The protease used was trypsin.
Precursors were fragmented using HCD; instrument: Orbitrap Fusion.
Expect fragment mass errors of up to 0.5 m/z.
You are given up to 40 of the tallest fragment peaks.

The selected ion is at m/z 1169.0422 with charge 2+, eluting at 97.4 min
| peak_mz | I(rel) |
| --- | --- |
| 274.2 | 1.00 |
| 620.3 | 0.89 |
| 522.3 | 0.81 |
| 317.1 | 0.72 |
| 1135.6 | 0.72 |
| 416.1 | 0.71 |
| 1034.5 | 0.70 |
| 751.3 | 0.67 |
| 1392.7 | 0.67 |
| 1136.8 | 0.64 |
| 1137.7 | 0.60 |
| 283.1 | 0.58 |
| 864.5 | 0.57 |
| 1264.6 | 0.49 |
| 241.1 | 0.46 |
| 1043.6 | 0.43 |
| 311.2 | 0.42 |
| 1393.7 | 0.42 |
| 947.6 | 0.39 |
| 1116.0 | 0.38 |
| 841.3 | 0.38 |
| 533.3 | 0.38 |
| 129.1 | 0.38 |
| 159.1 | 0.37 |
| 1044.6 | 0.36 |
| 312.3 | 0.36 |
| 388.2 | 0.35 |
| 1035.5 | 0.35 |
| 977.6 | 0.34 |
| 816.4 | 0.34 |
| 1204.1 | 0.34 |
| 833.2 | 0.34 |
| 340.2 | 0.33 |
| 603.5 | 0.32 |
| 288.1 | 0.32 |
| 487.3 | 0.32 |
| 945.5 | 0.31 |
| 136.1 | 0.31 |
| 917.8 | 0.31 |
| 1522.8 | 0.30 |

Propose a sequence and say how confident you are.
GAGMVVDWEQETGLLMSSGDVR
Confidence: 99%
Not ruled out: none close

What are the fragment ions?
y2 (274.2) | y5 (533.3) | y6 (620.3) | y7 (751.3) | y8 (864.5) | y9 (977.6) | y10 (1034.5) | y11 (1135.6) | y12 (1264.6) | y13 (1392.7) | b2 (129.1) | b4 (317.1) | b5 (416.1) | b8 (816.4) | b9 (945.5) | a5 (388.2) | a6 (487.3) | immonium W (159.1) | y10 M+1 (1035.5) | y13 M+1 (1393.7)

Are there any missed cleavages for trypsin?
It has none.